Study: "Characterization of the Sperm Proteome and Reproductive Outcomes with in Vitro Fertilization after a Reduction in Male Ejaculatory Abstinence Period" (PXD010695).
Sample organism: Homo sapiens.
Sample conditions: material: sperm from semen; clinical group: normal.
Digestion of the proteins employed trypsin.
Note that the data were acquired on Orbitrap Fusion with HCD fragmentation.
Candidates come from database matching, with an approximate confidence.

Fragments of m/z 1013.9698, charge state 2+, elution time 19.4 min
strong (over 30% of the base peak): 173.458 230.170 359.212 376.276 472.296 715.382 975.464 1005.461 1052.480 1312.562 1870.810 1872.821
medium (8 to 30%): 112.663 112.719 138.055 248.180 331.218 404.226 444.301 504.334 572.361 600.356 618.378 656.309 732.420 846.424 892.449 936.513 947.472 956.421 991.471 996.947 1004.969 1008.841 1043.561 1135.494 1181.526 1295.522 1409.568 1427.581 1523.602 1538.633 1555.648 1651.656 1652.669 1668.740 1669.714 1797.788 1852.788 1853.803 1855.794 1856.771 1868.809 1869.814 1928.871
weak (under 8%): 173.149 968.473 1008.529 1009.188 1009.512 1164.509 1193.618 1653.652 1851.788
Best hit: (tmt)-ELQDMEC(cam)C(cam)NNQK(tmt)
Est. probability: 99%
PTMs: a TMT 6/10/11-plex tag on the N-terminus, carbamidomethylation on C7, carbamidomethylation on C8 and a TMT 6/10/11-plex tag on K12 | Elemental formula: C75[13C]8H137N21[15N]2O29S3 | Monoisotopic mass: 2025.9324 Da | Bonds covered: 11 of 11 | Taxon: Homo sapiens | Precursor neutral mass: 2025.925 Da | Order not shown by the fragments: none
Annotated peaks:
m/z 715.382: b4+
m/z 230.170: intact tag
m/z 1005.461: parent-NH3++
m/z 1312.562: y8+
m/z 359.212: b1+
m/z 376.276: y1+
m/z 975.464: b6+
m/z 472.296: b2+
m/z 1052.480: y6+
m/z 1427.581: y9+
m/z 600.356: b3+
m/z 504.334: y2+
m/z 1004.969: parent-H2O++
m/z 618.378: y3+
m/z 846.424: b5+
m/z 1668.740: y11+
m/z 1181.526: y7+
m/z 892.449: y5+
m/z 1652.669: b11+ M+1
m/z 331.218: a1+
m/z 732.420: y4+
m/z 1523.602: b10+
m/z 1555.648: y10+
m/z 1409.568: b9+
m/z 1651.656: b11+
m/z 1295.522: b8+
m/z 1135.494: b7+
m/z 444.301: a2+
m/z 947.472: a6+
m/z 1538.633: y10-NH3+
m/z 572.361: a3+